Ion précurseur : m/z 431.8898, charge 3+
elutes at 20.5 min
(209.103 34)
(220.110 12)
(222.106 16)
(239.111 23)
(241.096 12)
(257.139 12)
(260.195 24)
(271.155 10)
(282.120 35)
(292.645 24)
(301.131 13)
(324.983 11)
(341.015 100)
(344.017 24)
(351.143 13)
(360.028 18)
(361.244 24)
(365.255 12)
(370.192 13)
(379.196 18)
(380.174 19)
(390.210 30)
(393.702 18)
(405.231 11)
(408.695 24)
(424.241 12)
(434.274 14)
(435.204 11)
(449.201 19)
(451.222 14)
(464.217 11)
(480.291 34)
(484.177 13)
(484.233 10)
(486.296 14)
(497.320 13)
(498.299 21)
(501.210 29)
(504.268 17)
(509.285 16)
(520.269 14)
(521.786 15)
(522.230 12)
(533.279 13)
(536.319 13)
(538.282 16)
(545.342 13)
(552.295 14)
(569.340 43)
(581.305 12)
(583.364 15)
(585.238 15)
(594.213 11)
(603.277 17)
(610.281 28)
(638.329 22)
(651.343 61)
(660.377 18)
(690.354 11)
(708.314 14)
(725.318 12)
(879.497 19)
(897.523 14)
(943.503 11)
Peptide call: DSGHSQLAHTLK - 0.99
Modified residues: none
Chemical formula: C54H88N18O19
Theoretical neutral mass: 1292.6473 Da
Precursor mass error: +0.2 ppm
Bonds covered: 6 of 11
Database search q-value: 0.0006
Peptide ends: one end was not made by the enzyme
Order taken from the database: D1-H4, Q6-L7, L11-K12
Matched peaks: y2 260.195; y3 361.244; y4-H2O 480.291; b5 484.177; y4 498.299; y9-NH3++ 509.285; y5 569.340; y11-NH3++ 581.305; b7 725.318; y8-H2O 879.497; y8 897.523

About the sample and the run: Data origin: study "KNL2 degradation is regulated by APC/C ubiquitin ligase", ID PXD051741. The sample originates from Arabidopsis thaliana. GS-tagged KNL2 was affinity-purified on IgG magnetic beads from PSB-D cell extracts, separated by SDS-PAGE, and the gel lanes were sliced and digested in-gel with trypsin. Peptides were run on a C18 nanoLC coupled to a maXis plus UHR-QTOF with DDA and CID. Experimental condition: extract: IgG bead affinity purification, in-gel tryptic digest. Peptides were produced with trypsin as the protease. Instrument for these spectra: maXis.